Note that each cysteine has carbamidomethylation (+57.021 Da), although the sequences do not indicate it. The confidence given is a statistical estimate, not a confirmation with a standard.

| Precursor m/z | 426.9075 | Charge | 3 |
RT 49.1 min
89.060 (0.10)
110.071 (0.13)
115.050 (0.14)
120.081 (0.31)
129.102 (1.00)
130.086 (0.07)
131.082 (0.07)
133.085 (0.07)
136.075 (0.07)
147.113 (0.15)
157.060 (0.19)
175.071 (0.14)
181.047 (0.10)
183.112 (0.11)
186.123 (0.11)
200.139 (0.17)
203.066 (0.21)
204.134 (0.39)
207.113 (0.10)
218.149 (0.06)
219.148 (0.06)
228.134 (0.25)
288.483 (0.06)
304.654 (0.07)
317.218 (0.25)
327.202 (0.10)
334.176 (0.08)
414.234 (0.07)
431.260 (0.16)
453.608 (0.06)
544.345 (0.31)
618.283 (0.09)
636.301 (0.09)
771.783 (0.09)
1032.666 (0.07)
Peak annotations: 120.081 = immonium F, 129.102 = y1-H2O, 130.086 = y1-NH3, 147.113 = y1, 175.071 = a2, 186.123 = y2-H2O, 200.139 = internal AK, 203.066 = b2, 204.134 = y2, 228.134 = internal LN, 317.218 = y3, 327.202 = internal VLN, 334.176 = internal SFV, 414.234 = y4-NH3, 431.260 = y4, 544.345 = y5, 618.283 = b6-H2O, 636.301 = b6
Best match: SDAKSFVLNLGK
Match confidence: near certain, 99%
Alternative assignments: none close
Molecular formula: C57H95N15O18 | Calculated mass: 1277.6980 Da | Share of listed intensity explained: 72% | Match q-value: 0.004 | Protein's organism: Mus musculus | Neutral mass: 1277.701 Da | Cleavage: one end was not made by the enzyme | Order not shown by the fragments: S1-D2, A3-F6

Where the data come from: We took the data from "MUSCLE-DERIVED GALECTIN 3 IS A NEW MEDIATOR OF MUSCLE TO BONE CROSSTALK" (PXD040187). The sample originates from Mus musculus. Protease used: trypsin. What were the spectra measured on? Q Exactive.